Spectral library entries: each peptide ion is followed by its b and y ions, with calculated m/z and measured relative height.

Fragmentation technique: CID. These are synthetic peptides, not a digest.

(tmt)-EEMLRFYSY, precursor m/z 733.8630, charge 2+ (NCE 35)
BEGIN PEAKS
(269.113, 11) = y2
(359.213, 27) = b1
(432.177, 5) = y3
(444.744, 64) = b5 2+
(488.255, 56) = b2
(490.239, 6) = y7 2+
(518.278, 17) = b6 2+
(554.760, 2) = y8 2+
(579.245, 7) = y4
(599.810, 61) = b7 2+
(619.296, 55) = b3
(643.326, 100) = b8 2+
(848.430, 15) = y6
(888.481, 9) = b5
(979.471, 42) = y7
(1035.549, 3) = b6
(1108.513, 35) = y8
(1198.613, 5) = b7
(1285.645, 1) = b8
END PEAKS

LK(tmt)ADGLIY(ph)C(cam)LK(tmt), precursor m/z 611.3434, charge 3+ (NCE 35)
BEGIN PEAKS
(188.642, 1) = y1 2+
(271.697, 3) = b3 2+
(325.199, 6) = y3 2+
(329.210, 7) = b4 2+
(357.721, 6) = b5 2+
(376.276, 100) = y1
(414.263, 19) = b6 2+
(446.714, 14) = y4 2+
(470.805, 18) = b7 2+
(471.349, 17) = b2
(489.360, 42) = y2
(503.256, 34) = y5 2+
(542.386, 8) = b3
(559.798, 10) = y6 2+
(588.308, 13) = y7 2+
(592.320, 75) = b8 2+
(645.822, 6) = y8 2+
(649.390, 37) = y3
(657.413, 13) = b4
(672.335, 24) = b9 2+
(681.341, 5) = y9 2+
(714.435, 19) = b5
(728.877, 23) = b10 2+
(827.519, 31) = b6
(892.420, 62) = y4
(940.603, 9) = b7
(1005.504, 9) = y5
(1183.633, 1) = b8
END PEAKS

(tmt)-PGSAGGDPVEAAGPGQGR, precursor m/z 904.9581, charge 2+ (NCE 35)
BEGIN PEAKS
(384.244, 2) = b2
(471.276, 4) = b3
(514.273, 4) = y5
(542.314, 4) = b4
(571.295, 4) = y6
(599.335, 2) = b5
(642.332, 3) = y7
(656.357, 2) = b6
(713.369, 14) = y8
(771.383, 100) = b7
(842.411, 3) = y9
(868.436, 2) = b8
(967.505, 3) = b9
(1038.533, 100) = y11
(1096.547, 9) = b10
(1153.560, 1) = y12
(1167.584, 3) = b11
(1210.581, 2) = y13
(1238.621, 6) = b12
(1267.603, 5) = y14
(1295.643, 3) = b13
(1338.640, 2) = y15
(1634.797, 1) = b17
END PEAKS